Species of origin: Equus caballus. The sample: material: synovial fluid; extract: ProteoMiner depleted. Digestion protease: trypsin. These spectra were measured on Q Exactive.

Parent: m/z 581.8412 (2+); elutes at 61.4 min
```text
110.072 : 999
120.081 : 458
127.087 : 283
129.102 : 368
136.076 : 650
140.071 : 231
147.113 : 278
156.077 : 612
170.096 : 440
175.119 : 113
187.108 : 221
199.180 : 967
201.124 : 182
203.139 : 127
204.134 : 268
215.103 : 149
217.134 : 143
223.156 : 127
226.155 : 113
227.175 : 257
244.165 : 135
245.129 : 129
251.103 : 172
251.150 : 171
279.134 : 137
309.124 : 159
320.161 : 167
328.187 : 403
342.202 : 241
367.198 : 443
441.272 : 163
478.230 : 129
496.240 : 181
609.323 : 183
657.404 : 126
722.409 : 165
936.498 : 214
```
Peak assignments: {"147.113": "y1 +K", "204.134": "y2 +G", "367.198": "y3 +Y", "496.240": "y4 +E", "609.323": "y5 +L", "722.409": "y6 +I", "936.498": "y8 +DV", "227.175": "b2 +LI", "342.202": "b3 +D", "441.272": "b4 +V", "129.102": "y1-18", "187.108": "y2-17", "478.230": "y4-18", "199.180": "a2", "215.103": "DV internal", "328.187": "IDV internal", "136.076": "imm Y"}
What it could be:
  LIDVILEYGK (0.99)
Calculated monoisotopic mass: 1161.6645 Da
Bonds covered: 8 of 9
Protein match: Apolipoprotein B (APOB, A0A3Q2HRX3)
Residues: 4260-4269
Protein's organism: Equus caballus
Neutral mass: 1161.668 Da
Stretches of unproven order: none